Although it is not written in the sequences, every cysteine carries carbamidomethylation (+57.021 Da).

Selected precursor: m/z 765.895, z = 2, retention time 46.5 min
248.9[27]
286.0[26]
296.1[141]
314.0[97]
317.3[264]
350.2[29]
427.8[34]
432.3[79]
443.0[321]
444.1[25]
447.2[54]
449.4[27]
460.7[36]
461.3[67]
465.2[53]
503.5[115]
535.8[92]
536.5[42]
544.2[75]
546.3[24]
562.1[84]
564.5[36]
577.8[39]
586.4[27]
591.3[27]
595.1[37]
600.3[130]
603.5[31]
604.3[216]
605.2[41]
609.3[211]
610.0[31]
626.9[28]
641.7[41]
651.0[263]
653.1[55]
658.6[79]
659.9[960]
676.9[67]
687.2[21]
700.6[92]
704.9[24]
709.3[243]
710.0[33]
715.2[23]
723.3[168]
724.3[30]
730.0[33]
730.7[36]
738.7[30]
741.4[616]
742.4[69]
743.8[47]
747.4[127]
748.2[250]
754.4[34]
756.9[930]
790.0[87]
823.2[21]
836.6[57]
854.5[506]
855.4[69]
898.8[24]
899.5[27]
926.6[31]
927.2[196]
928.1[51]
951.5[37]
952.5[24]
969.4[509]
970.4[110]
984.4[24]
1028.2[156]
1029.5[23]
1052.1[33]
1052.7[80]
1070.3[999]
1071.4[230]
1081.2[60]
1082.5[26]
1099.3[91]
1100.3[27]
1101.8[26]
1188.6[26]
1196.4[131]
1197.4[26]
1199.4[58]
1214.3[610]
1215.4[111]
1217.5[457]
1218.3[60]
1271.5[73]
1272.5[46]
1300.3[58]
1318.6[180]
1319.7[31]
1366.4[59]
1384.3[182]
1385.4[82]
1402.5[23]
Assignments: y3 +GLK = 317.3 | y4 +D = 432.3 | y6 +TA = 604.3 | y7 +H = 741.4 | y8 +L = 854.5 | y9 +D = 969.4 | y10 +T = 1070.3 | y10(2+) = 535.8 | y11 +F = 1217.5 | y11(2+) = 609.3 | y12 +T = 1318.6 | y12(2+) = 659.9 | y13(2+) +V = 709.3 | b3 +(ac)-AVT = 314.0 | b5 +FT = 562.1 | b8 +DLH = 927.2 | b9 +T = 1028.2 | b10 +A = 1099.3 | b11 +D = 1214.3 | b12 +G = 1271.5 | b13 +L = 1384.3 | y7-H2O = 723.3 | y11-H2O(2+) = 600.3 | b3-H2O = 296.1 | b4-H2O = 443.0 | b5-H2O = 544.2 | b11-H2O = 1196.4 | a3 = 286.0 | parent-H2O(2+) = 756.9 | b4-H2O M+1 = 444.1 | y6 M+1 = 605.2 | y7 M+1 = 742.4 | y8 M+1 = 855.4 | b8 M+1 = 928.1 | y9 M+1 = 970.4 | y10 M+1 = 1071.4 | b10 M+1 = 1100.3 | b11-H2O M+1 = 1197.4 | b11 M+1 = 1215.4 | y11 M+1 = 1218.3 | b12 M+1 = 1272.5 | y12 M+1 = 1319.7 | b13 M+1 = 1385.4
Best hit: (ac)-AVTFTDLHTADGLK
Match confidence: confident
Calculated monoisotopic mass: 1529.7726 Da
Cleavages seen: 13 of 13
Measured neutral mass: 1529.775 Da
Residues the ladder does not order: none

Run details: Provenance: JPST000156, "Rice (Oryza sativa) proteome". The sample was prepared from Oryza sativa. Conditions of this sample: material: undifferentiated cultured cells; extract: tryptic digest; fraction: SCX flow-through. Enzymatic digestion was performed using trypsin. For these measurements the instrument was LTQ Orbitrap and fragmentation was done by CID. Fragments were measured at unit resolution, so match them within 0.5 m/z.